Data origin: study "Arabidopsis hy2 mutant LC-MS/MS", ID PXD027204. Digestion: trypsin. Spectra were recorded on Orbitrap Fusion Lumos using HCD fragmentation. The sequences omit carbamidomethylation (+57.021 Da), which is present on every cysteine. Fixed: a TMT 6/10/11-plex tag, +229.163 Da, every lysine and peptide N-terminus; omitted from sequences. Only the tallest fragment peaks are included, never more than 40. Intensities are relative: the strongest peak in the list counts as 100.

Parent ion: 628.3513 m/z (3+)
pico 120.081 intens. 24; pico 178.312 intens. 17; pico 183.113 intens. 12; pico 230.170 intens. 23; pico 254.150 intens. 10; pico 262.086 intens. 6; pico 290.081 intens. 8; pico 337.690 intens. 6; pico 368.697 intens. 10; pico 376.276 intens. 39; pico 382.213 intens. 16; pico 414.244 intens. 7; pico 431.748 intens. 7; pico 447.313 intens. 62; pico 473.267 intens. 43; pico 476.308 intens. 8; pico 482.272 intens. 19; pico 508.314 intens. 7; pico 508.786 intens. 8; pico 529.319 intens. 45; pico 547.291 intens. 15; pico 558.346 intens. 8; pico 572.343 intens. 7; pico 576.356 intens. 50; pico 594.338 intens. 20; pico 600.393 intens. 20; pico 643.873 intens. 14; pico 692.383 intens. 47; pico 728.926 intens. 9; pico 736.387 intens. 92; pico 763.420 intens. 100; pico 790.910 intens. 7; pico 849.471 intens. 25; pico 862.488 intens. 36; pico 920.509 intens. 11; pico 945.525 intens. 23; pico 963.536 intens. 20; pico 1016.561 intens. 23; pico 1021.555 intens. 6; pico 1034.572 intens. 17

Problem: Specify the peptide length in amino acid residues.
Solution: 13 amino acid residues.

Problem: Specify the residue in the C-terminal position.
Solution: Lysine (K).

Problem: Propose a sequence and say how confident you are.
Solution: FVSEAVTAICEAK
Chance of being right: 99%
Lower-ranked matches: none

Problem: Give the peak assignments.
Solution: 120.081 is imm. F, 230.170 is cleaved tag, 262.086 is internal-CE-CO, 290.081 is internal-CE, 368.697 is y(4)²⁺, 376.276 is y(1), 447.313 is y(2), 476.308 is b(2), 558.346 is y(3)-H2O, 576.356 is y(3), 692.383 is b(4), 736.387 is y(4), 763.420 is b(5), 849.471 is y(5), 862.488 is b(6), 920.509 is y(6), 945.525 is b(7)-H2O, 963.536 is b(7), 1016.561 is b(8)-H2O, 1021.555 is y(7), 1034.572 is b(8)